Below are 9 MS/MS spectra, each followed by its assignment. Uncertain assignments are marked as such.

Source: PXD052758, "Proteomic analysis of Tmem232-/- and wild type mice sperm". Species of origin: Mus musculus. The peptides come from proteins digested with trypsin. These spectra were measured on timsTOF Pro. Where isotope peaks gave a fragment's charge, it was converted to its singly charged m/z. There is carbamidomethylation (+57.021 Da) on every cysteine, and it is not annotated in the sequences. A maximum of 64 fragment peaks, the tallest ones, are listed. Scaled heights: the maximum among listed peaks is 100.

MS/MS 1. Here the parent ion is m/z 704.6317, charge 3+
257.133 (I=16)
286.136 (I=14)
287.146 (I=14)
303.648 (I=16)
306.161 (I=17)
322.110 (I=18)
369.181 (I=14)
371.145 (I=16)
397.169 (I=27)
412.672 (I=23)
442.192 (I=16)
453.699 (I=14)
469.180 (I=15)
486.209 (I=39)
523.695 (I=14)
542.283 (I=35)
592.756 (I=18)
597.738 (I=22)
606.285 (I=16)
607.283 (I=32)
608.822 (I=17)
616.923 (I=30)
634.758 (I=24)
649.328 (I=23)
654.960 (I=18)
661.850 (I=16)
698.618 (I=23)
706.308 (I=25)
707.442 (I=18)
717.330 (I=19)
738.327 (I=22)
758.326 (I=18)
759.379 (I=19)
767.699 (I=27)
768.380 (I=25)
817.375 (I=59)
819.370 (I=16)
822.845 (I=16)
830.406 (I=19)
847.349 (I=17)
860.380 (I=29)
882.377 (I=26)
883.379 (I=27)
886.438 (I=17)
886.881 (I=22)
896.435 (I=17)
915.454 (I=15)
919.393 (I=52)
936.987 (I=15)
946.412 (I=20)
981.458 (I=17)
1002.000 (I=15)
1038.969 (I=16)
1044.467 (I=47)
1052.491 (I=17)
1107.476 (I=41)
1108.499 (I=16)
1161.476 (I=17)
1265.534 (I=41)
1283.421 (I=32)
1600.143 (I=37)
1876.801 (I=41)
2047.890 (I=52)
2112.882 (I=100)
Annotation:
- 303.648: y4++
- 542.283: y4-CH4SO+
- 606.285: y4+
- 698.618: precursor-H2O+++
- 847.349: b6+
- 886.881: b15-H2O++
- 1107.476: y9+
- 1265.534: y11+
Call: DNFHFWASPEGSMHFM(ox)R [55%]; alternatively DNFHFWASPEGSM(ox)HFMR [5%]
Positional isomers that this scan does not fully resolve.

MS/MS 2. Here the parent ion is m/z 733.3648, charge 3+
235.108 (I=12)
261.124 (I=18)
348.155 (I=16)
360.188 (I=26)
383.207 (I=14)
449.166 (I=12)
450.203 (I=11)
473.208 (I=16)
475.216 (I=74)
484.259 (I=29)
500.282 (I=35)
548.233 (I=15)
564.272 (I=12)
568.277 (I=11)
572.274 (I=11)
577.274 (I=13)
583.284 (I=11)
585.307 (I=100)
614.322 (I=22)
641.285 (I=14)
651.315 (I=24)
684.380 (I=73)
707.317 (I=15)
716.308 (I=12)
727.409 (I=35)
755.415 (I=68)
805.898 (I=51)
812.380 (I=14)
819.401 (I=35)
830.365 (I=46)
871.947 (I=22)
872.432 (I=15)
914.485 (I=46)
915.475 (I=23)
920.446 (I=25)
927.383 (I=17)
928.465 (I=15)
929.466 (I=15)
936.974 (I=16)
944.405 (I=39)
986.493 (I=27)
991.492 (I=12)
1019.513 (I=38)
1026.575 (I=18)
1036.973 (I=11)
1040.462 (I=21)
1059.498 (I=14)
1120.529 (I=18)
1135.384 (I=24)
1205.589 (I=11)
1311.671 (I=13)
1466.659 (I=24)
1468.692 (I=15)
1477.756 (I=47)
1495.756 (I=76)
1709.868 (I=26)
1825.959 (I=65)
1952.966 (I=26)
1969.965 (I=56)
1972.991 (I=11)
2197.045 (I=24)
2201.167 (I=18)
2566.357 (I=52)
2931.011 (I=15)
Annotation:
- 475.216: internal PYVD
- 484.259: y4+
- 568.277: y5-NH3+
- 572.274: internal PYVDP
- 583.284: internal PSGNNL
- 585.307: y5+
- 684.380: y6+
- 755.415: y7+
- 805.898: y16++
- 928.465: y18-NH3++
- 936.974: y18++
- 1026.575: y10+
- 1040.462: b10-H2O+
- 1311.671: y13+
- 1477.756: y15-H2O+
- 1495.756: y15+
- 1709.868: y17+
- 1952.966: y19-NH3+
- 1969.965: y19+
Call: DIPYVDPSGNNLGTAVTTAHR [99%]
Intensity explained: 43%; Protein's organism: Mus musculus; Residues the ladder does not order: D1-I2, P7-S8, G9-N11, L12-T14, T18-R21

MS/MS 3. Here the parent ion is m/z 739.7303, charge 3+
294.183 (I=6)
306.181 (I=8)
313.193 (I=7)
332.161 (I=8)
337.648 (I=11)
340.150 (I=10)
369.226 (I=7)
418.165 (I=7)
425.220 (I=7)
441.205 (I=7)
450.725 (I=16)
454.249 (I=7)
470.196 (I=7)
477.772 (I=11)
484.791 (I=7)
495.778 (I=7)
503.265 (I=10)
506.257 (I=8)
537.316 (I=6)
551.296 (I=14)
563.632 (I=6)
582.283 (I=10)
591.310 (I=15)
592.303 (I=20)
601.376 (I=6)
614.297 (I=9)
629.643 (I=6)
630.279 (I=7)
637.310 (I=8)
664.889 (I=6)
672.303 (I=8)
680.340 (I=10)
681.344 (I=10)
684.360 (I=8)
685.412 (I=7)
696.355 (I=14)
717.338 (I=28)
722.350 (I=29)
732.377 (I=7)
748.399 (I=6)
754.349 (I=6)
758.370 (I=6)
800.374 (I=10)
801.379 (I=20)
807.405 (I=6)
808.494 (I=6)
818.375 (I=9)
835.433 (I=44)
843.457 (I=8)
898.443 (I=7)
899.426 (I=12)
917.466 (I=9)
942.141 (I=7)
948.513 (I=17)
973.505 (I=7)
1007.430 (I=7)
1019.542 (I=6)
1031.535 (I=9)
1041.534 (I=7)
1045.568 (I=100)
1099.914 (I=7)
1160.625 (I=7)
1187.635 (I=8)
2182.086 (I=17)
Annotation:
- 332.161: internal M(ox)AL
- 591.310: y5+
- 717.338: b6+
- 722.350: y6+
- 800.374: b7-H2O+
- 818.375: b7+
- 835.433: y7+
- 948.513: y8+
- 1045.568: y9+
- 1187.635: y11+
Call: AQM(ox)ALWTVLAAPLLMSTDLR [90%]
Intensity explained: 37%; Protein's organism: Mus musculus; Residues the ladder does not order: A1-W6, V8-L9, S16-R20

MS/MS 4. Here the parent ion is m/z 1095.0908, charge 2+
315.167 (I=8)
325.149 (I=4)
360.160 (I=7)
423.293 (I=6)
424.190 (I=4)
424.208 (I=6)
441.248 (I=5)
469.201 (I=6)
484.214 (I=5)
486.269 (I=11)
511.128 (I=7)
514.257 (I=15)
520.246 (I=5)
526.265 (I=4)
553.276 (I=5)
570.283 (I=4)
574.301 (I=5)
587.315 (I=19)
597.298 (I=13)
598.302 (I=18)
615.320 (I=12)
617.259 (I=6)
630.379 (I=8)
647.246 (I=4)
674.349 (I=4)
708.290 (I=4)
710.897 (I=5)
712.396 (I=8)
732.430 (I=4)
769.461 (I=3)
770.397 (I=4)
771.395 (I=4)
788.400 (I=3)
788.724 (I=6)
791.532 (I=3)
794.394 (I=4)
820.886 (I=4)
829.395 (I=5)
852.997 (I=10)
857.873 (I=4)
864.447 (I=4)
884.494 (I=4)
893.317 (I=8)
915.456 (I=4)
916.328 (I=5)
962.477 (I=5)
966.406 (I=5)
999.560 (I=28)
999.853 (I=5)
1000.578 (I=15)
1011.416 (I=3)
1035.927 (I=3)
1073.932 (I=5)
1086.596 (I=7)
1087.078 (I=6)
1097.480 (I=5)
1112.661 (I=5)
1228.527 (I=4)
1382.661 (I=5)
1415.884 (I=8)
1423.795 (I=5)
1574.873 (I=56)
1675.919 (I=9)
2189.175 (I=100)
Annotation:
- 315.167: internal GGLS
- 486.269: a7+
- 514.257: b7+
- 587.315: a8+
- 597.298: b8-H2O+
- 615.320: b8+
- 710.897: y13++
- 884.494: y8-H2O+
- 999.560: y9+
- 1086.596: precursor-NH3++
- 1112.661: y10+
- 1574.873: y15+
- 1675.919: y16+
- 2189.175: precursor+
Call: AGGLSGATPGPPNLPGQTTIQVR [60%]

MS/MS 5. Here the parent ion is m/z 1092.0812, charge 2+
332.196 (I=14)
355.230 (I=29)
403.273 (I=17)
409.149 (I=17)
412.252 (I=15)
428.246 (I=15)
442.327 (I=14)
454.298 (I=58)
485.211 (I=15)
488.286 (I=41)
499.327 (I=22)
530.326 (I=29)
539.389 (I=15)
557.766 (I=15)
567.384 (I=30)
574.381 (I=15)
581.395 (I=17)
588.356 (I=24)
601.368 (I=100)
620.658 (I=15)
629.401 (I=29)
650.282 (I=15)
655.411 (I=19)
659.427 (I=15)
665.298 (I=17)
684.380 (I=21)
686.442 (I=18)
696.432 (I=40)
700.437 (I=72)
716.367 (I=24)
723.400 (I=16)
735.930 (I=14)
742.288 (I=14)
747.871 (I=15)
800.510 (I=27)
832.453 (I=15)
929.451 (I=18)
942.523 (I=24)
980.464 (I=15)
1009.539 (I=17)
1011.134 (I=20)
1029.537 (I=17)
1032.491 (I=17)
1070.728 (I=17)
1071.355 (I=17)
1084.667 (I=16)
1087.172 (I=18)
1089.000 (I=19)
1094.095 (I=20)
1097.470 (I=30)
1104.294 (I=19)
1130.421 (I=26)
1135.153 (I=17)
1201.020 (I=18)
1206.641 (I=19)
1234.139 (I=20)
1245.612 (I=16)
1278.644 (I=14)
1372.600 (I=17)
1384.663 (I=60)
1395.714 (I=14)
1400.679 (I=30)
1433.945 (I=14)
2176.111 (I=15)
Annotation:
- 332.196: b3+
- 488.286: b5+
- 601.368: b6+
- 700.437: b7+
- 716.367: y6+
- 929.451: y8-NH3+
- 1384.663: y12+
Call: AFLVGIVVPDPEVMPSWAQK [90%]
Intensity explained: 23%; Protein's organism: Mus musculus; Residues the ladder does not order: A1-L3, V4-G5, P9-M14, P15-K20

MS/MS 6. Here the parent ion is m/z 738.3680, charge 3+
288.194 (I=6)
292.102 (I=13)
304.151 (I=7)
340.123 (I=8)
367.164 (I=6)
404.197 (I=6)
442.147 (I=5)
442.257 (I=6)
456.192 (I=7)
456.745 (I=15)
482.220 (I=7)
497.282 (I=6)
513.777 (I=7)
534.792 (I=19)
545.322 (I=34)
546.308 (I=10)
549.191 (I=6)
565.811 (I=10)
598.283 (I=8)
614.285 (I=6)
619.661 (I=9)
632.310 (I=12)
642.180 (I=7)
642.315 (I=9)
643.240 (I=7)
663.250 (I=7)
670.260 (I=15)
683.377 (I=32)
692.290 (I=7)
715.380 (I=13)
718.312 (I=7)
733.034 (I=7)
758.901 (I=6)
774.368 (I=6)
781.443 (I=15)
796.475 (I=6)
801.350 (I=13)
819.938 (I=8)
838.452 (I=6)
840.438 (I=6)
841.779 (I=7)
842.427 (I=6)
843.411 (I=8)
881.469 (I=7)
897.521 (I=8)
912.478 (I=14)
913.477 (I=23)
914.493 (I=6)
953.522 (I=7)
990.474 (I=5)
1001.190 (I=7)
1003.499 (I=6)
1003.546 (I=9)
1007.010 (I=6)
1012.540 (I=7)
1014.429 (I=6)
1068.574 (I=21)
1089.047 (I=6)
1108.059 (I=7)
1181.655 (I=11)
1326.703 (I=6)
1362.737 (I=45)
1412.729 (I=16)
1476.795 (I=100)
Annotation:
- 442.147: b5-H2O+
- 456.745: y7++
- 534.792: y9++
- 545.322: y4+
- 670.260: b7-H2O+
- 781.443: y6+
- 801.350: b8+
- 912.478: y7+
- 1014.429: b11-H2O+
- 1068.574: y9+
- 1181.655: y10+
- 1412.729: y13+
Call: CGGQGDLLSGSLGVMVHWALR [90%]
Intensity explained: 25%; Protein's organism: Mus musculus; Residues the ladder does not order: C1-L8, S9-S11, G13-V14, V16-H17, W18-R21

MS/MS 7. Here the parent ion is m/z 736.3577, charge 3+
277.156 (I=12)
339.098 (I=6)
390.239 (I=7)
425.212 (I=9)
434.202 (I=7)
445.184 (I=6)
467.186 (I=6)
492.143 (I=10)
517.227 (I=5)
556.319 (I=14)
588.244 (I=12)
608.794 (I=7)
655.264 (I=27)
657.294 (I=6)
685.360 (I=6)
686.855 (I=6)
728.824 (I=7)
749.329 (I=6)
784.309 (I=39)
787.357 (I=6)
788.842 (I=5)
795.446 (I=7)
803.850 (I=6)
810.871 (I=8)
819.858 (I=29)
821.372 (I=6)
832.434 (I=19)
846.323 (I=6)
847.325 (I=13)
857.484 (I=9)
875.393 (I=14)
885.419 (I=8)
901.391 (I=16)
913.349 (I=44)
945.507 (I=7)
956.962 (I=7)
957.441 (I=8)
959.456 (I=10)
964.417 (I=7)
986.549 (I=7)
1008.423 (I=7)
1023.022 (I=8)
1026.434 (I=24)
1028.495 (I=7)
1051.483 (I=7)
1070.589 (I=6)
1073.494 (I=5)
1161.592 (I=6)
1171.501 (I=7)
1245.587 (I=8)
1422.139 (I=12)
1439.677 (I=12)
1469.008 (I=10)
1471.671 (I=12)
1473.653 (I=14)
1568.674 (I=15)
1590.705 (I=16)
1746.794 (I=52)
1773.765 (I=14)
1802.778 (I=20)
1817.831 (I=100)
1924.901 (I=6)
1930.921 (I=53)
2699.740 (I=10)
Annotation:
- 277.156: b2+
- 390.239: b3+
- 434.202: internal GVNY
- 956.962: y17-H2O++
- 957.441: y17-NH3++
- 1590.705: y13+
- 1746.794: y15+
- 1817.831: y16+
- 1930.921: y17+
Call: YLIAGVNYGGHVTDDWDRR [90%]
Intensity explained: 30%; Protein's organism: Mus musculus; Residues the ladder does not order: Y1-L2, G5-V6, N7-R19

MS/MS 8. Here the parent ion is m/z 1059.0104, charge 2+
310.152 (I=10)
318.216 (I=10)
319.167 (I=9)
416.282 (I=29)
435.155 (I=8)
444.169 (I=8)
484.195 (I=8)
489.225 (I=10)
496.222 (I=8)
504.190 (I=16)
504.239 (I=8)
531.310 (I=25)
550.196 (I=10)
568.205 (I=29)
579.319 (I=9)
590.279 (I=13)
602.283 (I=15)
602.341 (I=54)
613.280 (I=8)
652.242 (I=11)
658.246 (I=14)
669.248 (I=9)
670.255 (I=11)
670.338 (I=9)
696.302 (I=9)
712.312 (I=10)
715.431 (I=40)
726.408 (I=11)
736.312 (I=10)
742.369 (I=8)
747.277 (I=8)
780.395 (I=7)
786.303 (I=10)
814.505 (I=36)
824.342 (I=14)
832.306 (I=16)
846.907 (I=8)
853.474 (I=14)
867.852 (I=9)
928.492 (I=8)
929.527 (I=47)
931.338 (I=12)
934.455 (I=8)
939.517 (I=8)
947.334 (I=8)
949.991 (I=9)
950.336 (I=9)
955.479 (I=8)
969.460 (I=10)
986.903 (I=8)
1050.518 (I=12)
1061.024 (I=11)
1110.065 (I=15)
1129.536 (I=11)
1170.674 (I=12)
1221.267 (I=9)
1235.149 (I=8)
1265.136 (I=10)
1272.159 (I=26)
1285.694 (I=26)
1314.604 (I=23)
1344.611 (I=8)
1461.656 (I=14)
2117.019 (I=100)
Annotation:
- 416.282: y4+
- 435.155: internal MSDT
- 531.310: y5+
- 550.196: b5-H2O+
- 568.205: b5+
- 602.341: y6+
- 669.248: b6+
- 715.431: y7+
- 814.505: y8+
- 832.306: b7+
- 929.527: y9+
- 947.334: b8+
- 1170.674: y11+
- 1285.694: y12+
Call: FSMSDTYDLQDVLADVGIK [99%]
Intensity explained: 36%; Residues the ladder does not order: F1-D5, L9-Q10, V16-K19

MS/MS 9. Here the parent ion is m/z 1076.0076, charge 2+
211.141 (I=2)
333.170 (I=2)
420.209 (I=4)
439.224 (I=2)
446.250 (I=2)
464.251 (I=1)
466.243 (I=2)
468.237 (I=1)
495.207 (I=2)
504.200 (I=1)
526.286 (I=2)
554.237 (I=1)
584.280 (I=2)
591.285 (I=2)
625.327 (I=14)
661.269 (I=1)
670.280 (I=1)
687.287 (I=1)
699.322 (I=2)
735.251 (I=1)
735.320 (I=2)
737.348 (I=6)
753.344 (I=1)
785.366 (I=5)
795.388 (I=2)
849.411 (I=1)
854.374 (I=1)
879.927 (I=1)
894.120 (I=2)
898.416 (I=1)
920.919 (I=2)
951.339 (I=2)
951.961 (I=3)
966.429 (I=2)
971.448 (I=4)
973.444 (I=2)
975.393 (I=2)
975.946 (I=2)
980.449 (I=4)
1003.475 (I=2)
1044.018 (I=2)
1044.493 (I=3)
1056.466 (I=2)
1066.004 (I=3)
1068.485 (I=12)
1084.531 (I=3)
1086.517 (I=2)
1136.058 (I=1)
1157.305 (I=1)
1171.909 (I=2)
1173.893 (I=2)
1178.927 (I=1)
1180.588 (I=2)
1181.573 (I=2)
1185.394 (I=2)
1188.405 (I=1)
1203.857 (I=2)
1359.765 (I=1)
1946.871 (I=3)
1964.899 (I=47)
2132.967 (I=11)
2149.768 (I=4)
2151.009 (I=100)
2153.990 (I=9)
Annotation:
- 420.209: y4+
- 625.327: b6+
- 737.348: y7+
- 785.366: b7+
- 971.448: b8+
- 980.449: y9+
- 1084.531: b9+
- 1180.588: y11+
- 1946.871: y17-H2O+
- 1964.899: y17+
- 2151.009: precursor+
Call: VSPNNLCWISGWGM(ox)LSADK [90%]
Intensity explained: 62%; Protein's organism: Mus musculus; Residues the ladder does not order: V1-S2, P3-L6, G11-W12, G13-L15, S16-K19